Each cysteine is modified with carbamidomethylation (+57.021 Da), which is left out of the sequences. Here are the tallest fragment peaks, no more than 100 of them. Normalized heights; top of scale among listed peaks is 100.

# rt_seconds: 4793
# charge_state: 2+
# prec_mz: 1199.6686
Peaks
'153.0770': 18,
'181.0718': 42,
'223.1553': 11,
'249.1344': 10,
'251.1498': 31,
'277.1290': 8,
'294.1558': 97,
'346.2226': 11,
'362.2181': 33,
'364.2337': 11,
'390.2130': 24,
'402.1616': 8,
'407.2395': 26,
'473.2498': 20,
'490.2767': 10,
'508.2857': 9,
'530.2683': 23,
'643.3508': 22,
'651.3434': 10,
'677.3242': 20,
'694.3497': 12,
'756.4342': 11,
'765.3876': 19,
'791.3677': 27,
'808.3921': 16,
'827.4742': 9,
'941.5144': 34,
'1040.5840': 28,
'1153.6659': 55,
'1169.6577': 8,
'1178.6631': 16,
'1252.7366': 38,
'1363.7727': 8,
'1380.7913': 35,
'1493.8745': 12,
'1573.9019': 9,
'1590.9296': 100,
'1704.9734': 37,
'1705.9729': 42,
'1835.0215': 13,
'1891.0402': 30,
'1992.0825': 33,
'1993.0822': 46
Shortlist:
1) (+43.01)-HLLTGENPLQVLVNAIINSGPR	confident, 99%
Formula: C105H176N32O32 | Intensity explained: 77% | Bonds covered: 16 of 21 | Organism: Homo sapiens | Observed mass: 2397.323 Da
Peak annotations:
153.0770  a1
181.0718  b1
294.1558  b2
402.1616  internal TGEN
407.2395  b3
490.2767  b4-H2O
508.2857  b4
530.2683  y5
643.3508  y6
694.3497  b6
756.4342  y7
791.3677  b7-NH3
808.3921  b7
827.4742  y8
941.5144  y9
1040.5840  y10
1153.6659  y11
1252.7366  y12
1363.7727  y13-NH3
1380.7913  y13
1493.8745  y14
1573.9019  y15-NH3
1590.9296  y15
1704.9734  y16
1705.9729  y16 iso1
1891.0402  y18
1992.0825  y19
1993.0822  y19 iso1

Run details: organism=Homo sapiens. Experimental condition: clinical group: histologically normal; time: fetal; material: testis; extract: basic reversed-phase peptide fractionation; method: basic reversed-phase fractionation, LTQ Orbitrap Elite; fraction: 05. Fragmentation used: HCD.